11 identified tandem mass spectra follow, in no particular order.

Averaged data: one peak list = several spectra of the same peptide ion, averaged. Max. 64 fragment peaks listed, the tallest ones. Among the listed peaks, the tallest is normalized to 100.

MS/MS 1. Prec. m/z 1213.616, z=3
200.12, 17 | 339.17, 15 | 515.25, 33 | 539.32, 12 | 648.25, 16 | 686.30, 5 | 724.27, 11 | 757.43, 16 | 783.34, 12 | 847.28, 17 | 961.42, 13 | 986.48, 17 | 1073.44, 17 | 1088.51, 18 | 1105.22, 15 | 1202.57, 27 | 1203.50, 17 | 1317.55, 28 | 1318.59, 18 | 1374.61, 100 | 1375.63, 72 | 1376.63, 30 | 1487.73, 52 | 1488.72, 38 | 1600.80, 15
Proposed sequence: GDSQLM(ox)AQLLQNDPQLAQAILGDDTTELQNILR
Confidence: highly likely
Lower-ranked matches: none close
Backbone bonds with an ion: 11 of 32
Assignments: y12 = 1374.61, y12 isotope = 1375.63, y13 = 1487.73, y13 isotope = 1488.72, y4 = 515.25, y11 = 1317.55, y10 = 1202.57, y11 isotope = 1318.59, y8 = 986.48, y10 isotope = 1203.50, b10 = 1073.44, b8 = 847.28, b6 = 648.25, y14 = 1600.80, y20^2+ = 1105.22

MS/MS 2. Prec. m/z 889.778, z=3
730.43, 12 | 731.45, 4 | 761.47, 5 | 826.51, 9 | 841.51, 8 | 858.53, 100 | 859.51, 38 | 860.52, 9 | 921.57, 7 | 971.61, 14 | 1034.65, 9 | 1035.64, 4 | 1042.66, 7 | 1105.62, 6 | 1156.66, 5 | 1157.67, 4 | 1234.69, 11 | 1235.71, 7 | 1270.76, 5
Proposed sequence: GM(ox)LQPHQIIAEYNNAIPEAEREK
Confidence: highly likely
Lower-ranked matches: none close
Backbone bonds with an ion: 10 of 22
Assignments: y7 = 858.53, y7 isotope = 859.51, y8 = 971.61, b11 = 1234.69, b9 = 1034.65, y9 = 1042.66, b11 isotope = 1235.71, b8 = 921.57, b10 = 1105.62, y6 = 761.47, y10 = 1156.66, y11 = 1270.76, b9 isotope = 1035.64, y10 isotope = 1157.67

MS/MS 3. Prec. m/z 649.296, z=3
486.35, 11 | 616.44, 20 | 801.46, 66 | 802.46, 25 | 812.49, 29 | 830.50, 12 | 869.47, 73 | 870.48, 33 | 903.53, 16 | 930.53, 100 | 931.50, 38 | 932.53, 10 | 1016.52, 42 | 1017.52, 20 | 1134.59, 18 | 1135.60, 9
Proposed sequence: IRESEWEFGYNAMADK
Confidence: highly likely
Lower-ranked matches: none close
Backbone bonds with an ion: 5 of 15
Assignments: b7 = 930.53, y8 = 869.47, b6 = 801.46, y9 = 1016.52, b7 isotope = 931.50, y8 isotope = 870.48, y7 = 812.49, b6 isotope = 802.46, y9 isotope = 1017.52, b9 = 1134.59, b4 = 486.35, b9 isotope = 1135.60

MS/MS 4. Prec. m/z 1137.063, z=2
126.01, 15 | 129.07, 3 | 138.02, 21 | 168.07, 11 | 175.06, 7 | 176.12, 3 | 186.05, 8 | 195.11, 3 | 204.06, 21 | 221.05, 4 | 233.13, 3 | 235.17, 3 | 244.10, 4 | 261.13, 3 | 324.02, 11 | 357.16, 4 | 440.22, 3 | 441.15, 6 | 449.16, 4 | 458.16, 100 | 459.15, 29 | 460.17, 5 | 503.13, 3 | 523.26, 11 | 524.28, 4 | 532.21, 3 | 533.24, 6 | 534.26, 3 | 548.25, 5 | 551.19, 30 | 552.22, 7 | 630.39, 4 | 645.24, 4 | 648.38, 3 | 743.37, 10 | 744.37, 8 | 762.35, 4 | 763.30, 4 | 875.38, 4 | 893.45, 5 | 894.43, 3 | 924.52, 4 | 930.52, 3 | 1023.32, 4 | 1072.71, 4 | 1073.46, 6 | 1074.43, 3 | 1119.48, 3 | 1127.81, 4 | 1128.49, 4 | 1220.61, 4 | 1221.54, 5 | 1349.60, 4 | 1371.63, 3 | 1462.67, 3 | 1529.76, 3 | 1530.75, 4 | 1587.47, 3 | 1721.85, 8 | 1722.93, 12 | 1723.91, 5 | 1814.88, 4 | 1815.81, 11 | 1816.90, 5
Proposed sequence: KVEGHPYLQ(deam)FASGDIGDPSVR
Confidence: almost certain
Lower-ranked matches: none close
Backbone bonds with an ion: 11 of 20
Assignments: y4 = 458.16, b5 = 551.19, y4 isotope = 459.15, y16 = 1722.93, a5 = 523.26, b17 = 1815.81, y7 = 743.37, b5 isotope = 552.22, y1 = 175.06, y4-NH3 = 441.15, y11 = 1073.46, b5-H2O = 533.24, b17 isotope = 1816.90, y16 isotope = 1723.91, y12 = 1220.61, b8 = 924.52, b14 = 1530.75, y13 = 1349.60, b3 = 357.16, y11 isotope = 1074.43, b6 = 648.38, y4-H2O = 440.22, y17^2+ = 930.52, y14 = 1462.67

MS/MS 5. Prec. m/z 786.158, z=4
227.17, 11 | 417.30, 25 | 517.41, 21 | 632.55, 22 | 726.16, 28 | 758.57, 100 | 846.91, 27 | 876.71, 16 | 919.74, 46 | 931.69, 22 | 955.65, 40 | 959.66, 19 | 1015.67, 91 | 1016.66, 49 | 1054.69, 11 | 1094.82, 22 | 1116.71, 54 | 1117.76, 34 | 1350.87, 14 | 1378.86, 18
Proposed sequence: HSAFSPGATVHVLSGPFADFTGSILEVNRK
Confidence: highly likely
Lower-ranked matches: none close
Backbone bonds with an ion: 9 of 29
Assignments: y6 = 758.57, y9 = 1015.67, y10 = 1116.71, y9 isotope = 1016.66, y17^2+ = 919.74, b10 = 955.65, y10 isotope = 1117.76, b17^2+ = 846.91, y3 = 417.30, y11^2+ = 632.55, y12 = 1378.86

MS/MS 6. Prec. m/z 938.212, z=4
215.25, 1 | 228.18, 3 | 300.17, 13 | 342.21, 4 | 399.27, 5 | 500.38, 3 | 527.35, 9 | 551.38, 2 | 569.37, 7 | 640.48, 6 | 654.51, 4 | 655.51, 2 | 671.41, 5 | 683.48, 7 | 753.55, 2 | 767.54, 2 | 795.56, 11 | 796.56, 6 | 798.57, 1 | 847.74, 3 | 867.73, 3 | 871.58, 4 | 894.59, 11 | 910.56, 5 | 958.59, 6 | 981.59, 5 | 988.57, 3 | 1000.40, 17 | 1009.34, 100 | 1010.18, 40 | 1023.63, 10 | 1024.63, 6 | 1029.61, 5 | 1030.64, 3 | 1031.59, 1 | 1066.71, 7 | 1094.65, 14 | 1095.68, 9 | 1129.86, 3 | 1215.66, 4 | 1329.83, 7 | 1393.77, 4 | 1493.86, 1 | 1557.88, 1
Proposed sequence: IPEDQVLVEAPSDVQLPPEHNLNGEASSLNGHTDK
Confidence: highly likely
Lower-ranked matches: none close
Backbone bonds with an ion: 16 of 34
Assignments: y19^2+ = 1009.34, y19-H2O^2+ or y19-NH3^2+ = 1000.40, b10 = 1094.65, b7 = 795.56, b8 = 894.59, b9 = 1023.63, b10 isotope = 1095.68, y13 = 1329.83, a10 = 1066.71, b9 isotope = 1024.63, b7 isotope = 796.56, y9 = 958.59, y10 = 1029.61, y6 = 671.41, y8 = 871.58, y12 = 1215.66, b13 = 1393.77, y16^2+ = 847.74, y4 = 500.38, y10 isotope = 1030.64, y21^2+ = 1129.86, b4^2+ = 228.18, y21^3+ = 753.55

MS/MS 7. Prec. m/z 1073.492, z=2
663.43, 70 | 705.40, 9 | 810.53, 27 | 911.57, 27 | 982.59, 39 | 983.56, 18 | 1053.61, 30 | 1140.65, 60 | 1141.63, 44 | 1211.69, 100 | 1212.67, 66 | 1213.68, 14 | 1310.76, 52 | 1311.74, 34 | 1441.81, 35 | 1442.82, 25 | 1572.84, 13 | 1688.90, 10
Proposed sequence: GVAAC(cam)DMMVASAATFPYVER
Confidence: almost certain
Lower-ranked matches: none close
Backbone bonds with an ion: 10 of 19
Assignments: y11 = 1211.69, y5 = 663.43, y11 isotope = 1212.67, y10 = 1140.65, y12 = 1310.76, y10 isotope = 1141.63, y8 = 982.59, y13 = 1441.81, y12 isotope = 1311.74, y9 = 1053.61, y7 = 911.57, y6 = 810.53, y13 isotope = 1442.82, y8 isotope = 983.56, y14 = 1572.84, b7 = 705.40

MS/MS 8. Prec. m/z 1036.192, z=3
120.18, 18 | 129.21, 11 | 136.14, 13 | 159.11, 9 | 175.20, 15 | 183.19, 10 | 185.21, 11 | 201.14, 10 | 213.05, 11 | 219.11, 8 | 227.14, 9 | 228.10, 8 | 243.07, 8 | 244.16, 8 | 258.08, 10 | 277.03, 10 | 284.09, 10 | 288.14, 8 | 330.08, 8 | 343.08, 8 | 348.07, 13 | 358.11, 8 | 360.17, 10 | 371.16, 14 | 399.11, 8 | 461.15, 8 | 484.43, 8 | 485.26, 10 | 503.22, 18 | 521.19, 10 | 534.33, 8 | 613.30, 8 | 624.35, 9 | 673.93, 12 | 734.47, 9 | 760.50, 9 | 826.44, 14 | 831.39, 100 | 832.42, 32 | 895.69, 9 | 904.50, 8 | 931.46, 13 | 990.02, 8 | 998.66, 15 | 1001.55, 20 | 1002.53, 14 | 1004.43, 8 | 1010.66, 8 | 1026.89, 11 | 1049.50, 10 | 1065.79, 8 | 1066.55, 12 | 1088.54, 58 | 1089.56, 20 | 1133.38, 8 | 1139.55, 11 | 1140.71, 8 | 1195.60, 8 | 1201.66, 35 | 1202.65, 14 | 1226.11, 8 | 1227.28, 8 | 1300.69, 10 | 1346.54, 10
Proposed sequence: GTSFGAPC(cam)LLENVLAEM(ox)VISAVPSIEMVR
Confidence: highly likely
Lower-ranked matches: none close
Backbone bonds with an ion: 13 of 28
Assignments: y7 = 831.39, y10 = 1088.54, y11 = 1201.66, y7 isotope = 832.42, y9 = 1001.55, y10 isotope = 1089.56, b6-H2O = 503.22, immonium F = 120.18, y1 = 175.20, y9 isotope = 1002.53, y11 isotope = 1202.65, b13 = 1346.54, b6 = 521.19, y12 = 1300.69, y6 = 734.47, b2 = 159.11, b11 = 1133.38, y4 = 534.33, b10 = 1004.43

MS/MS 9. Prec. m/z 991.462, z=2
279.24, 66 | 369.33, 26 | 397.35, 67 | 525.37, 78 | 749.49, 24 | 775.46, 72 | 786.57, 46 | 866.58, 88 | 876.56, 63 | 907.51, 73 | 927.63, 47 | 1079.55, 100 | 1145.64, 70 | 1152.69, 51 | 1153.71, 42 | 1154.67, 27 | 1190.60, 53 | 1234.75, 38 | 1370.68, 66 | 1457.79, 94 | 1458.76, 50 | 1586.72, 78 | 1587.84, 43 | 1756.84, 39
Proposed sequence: KPAVESYQTANMDVDGEK
Confidence: highly likely
Lower-ranked matches: none close
Backbone bonds with an ion: 8 of 17
Assignments: y10 = 1079.55, y13 = 1457.79, y14 = 1586.72, b5 = 525.37, y8 = 907.51, b7 = 775.46, y12 = 1370.68, b3-H2O = 279.24, y11-NH3 = 1190.60, y13 isotope = 1458.76, y17^2+ = 927.63, y14 isotope = 1587.84, y16 = 1756.84

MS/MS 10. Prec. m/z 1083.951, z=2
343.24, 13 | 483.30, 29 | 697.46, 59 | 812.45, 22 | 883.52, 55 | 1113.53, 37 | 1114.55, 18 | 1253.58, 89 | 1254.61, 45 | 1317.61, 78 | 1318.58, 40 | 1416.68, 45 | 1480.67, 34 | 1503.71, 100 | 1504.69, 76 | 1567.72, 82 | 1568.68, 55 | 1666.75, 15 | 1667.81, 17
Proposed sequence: GIGDGTVSYGM(ox)DDADDIYMR
Confidence: highly likely
Lower-ranked matches: none close
Backbone bonds with an ion: 9 of 19
Assignments: y13 = 1567.72, y11 = 1317.61, y5 = 697.46, y13 isotope = 1568.68, y7 = 883.52, y11 isotope = 1318.58, y9 = 1113.53, y12 = 1480.67, b6-H2O = 483.30, y6 = 812.45, y9 isotope = 1114.55, y14 isotope = 1667.81, y14 = 1666.75, b4 = 343.24

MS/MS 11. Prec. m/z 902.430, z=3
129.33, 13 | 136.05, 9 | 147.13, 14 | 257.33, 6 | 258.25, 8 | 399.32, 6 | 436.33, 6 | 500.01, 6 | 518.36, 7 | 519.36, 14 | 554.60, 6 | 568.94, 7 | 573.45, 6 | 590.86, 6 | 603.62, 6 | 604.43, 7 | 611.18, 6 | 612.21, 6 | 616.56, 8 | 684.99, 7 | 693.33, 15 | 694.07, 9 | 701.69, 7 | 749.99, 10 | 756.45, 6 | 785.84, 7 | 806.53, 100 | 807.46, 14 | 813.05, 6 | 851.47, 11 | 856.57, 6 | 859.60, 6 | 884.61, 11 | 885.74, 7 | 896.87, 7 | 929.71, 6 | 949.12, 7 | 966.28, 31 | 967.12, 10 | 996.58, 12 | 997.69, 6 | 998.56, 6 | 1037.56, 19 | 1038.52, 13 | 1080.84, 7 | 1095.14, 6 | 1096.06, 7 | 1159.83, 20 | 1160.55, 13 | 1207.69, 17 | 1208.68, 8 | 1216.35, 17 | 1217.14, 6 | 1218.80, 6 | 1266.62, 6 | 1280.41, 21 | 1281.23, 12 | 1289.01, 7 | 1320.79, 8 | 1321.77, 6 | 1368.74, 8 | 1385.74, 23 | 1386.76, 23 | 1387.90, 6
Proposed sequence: GRGGSTGYDN(deam)AVALPAGGRGDEEELQK
Confidence: almost certain
Lower-ranked matches: none close
Backbone bonds with an ion: 11 of 26
Assignments: y24-H2O^3+ = 806.53, b21^2+ or b10 = 966.28, y13 isotope = 1386.76, y13 = 1385.74, b26^2+ = 1280.41, b24^2+ = 1159.83, b11 = 1037.56, b13 = 1207.69, b25^2+ = 1216.35, y13^2+ = 693.33, b11^2+ = 519.36, y1 = 147.13, b11 isotope = 1038.52, y10 = 1160.55, b9 = 851.47, y14^2+ = 749.99, immonium Y = 136.05, b13 isotope = 1208.68, b14 = 1320.79, y13-NH3 = 1368.74, y2-NH3 = 258.25, b13^2+ = 604.43, b12^2+ = 568.94, b23^2+ = 1095.14, b14 isotope = 1321.77, b7 = 573.45, y2-H2O = 257.33

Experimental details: The sample was obtained from Zea mays. The peptide ions were fragmented by HCD. MS2 resolution: low (0.5 m/z tolerance).